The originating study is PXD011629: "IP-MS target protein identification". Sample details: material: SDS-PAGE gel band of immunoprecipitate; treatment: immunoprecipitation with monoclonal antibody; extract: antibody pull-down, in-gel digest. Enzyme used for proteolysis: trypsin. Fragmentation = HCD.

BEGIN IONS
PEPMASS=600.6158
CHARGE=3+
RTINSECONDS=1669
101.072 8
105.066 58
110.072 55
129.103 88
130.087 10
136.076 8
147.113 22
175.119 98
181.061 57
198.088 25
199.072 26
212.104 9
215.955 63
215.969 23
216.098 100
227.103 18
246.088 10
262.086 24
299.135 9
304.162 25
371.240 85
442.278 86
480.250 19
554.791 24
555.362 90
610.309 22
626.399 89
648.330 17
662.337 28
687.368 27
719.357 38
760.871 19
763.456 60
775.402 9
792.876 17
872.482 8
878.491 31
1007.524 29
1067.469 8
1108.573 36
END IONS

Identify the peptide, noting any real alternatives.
{"SQM(ox)NSQTEDHALAPVR": "99%"}

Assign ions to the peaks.
| m/z | ion |
|---|---|
| 101.072 | immonium Q |
| 110.072 | immonium H |
| 175.119 | y1 |
| 198.088 | b2-H2O |
| 199.072 | b2-NH3 |
| 216.098 | b2 |
| 262.086 | int(M(ox)N) |
| 299.135 | b3-CH4SO |
| 371.240 | y3 |
| 442.278 | y4 |
| 554.791 | y10^2+ |
| 555.362 | y5 |
| 610.309 | y11-NH3^2+ |
| 626.399 | y6 |
| 662.337 | y12^2+ |
| 719.357 | y13^2+ |
| 763.456 | y7 |
| 792.876 | y14^2+ |
| 878.491 | y8 |
| 1007.524 | y9 |
| 1108.573 | y10 |

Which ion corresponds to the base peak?
The identity of the m/z 216.098 peak is b2: the first 2 residues (SQ), charge 1+.